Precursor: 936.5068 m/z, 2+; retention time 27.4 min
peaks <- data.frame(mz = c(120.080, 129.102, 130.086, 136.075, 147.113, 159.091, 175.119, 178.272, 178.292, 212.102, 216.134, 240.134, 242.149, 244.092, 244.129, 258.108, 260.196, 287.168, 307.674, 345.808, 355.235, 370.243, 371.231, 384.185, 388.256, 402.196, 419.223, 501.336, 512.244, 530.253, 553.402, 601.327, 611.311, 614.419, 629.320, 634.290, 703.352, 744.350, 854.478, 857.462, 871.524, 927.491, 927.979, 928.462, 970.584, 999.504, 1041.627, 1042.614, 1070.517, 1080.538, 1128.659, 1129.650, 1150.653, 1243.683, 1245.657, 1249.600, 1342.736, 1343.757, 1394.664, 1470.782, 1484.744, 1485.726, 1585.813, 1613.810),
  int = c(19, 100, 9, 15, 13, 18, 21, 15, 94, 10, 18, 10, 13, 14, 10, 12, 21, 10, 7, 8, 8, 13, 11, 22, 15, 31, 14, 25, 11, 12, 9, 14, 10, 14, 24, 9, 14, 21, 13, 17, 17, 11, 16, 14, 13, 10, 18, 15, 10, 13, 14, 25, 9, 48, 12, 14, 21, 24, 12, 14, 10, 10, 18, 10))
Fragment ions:
129.10 → y1-H2O
130.09 → y1-NH3
147.11 → y1
216.13 → internal-SK
242.15 → internal-LQ
244.09 → internal-DQ
244.13 → internal-KD
258.11 → internal-QE
260.20 → y2
287.17 → b3
370.24 → y3-H2O
371.23 → y3-NH3
384.19 → b4-H2O
388.26 → y3
402.20 → b4
501.34 → y4
512.24 → b5-H2O
530.25 → b5
601.33 → a6
611.31 → b6-H2O
614.42 → y5
629.32 → b6
744.35 → b7
854.48 → y7-NH3
857.46 → y15(2+)
871.52 → y7
927.49 → prec-H2O(2+)
927.98 → prec-NH3(2+)
970.58 → y8
1041.63 → y9
1128.66 → y10
1243.68 → y11
1342.74 → y12
1470.78 → y13
1484.74 → b14
1585.81 → y14
Shortlist:
1. ASKDQVDSAVQELLQLK - confident, 99%
Calculated mass: 1871.0000 Da
Mass error: -0.5 ppm
Backbone bonds with an ion: 14 of 16
Protein match: Bifunctional glutamate/proline--tRNA ligase (Eprs1, Q8CGC7)
Location: 923-939
Order taken from the database: A1-S2, Q11-E12

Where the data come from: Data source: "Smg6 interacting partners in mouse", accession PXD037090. The sample was sourced from Mus musculus. Conditions of this sample: material: chromatoid body from testis; genotype: Smg6 germ-cell conditional knockout (Ngn3-Cre); extract: DDX4 immunoprecipitation (chromatoid body isolation). The proteins had been digested by trypsin. MS instrument: LTQ Orbitrap Elite | fragmentation: HCD.